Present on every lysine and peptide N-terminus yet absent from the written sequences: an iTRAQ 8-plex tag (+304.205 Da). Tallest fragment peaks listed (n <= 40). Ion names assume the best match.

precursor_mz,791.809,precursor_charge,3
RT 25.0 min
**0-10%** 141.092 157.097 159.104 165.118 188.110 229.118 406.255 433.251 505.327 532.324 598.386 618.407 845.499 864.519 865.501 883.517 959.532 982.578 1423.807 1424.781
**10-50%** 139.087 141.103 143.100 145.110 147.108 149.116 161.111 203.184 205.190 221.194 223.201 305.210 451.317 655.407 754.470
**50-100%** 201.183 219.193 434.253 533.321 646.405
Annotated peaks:
451.317  y1 +K
598.386  y2 +F
655.407  y3 +G
754.470  y4 +V
883.517  y5 +E
982.578  y6 +V
434.253  b1 +E
533.321  b2 +V
646.405  b3 +I
959.532  b6 +PTD
865.501  y5-H2O
406.255  a1
505.327  a2
618.407  a3
845.499  int(PTDKV)
305.210  cleaved tag
Peptide call: EVIPTDKVEVGFK
Est. probability: 99%
PTMs: only the fixed ones; Chemical formula: C88[13C]21H181N24[15N]3O30; Share of listed intensity explained: 40%; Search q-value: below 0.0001; Order taken from the database: P4-D6

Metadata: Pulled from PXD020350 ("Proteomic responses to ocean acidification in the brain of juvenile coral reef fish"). The sample under study is from Acanthochromis polyacanthus. Recorded for this sample: material: whole brain; time: juvenile, 5 weeks old; extract: protein, tryptic peptides, SCX fractionated; mixed channels: control and elevated CO2 (short-term, long-term, inter-generational) for sensitive and tolerant parental phenotypes. Digestion enzyme: trypsin. Instrument used: Q Exactive HF.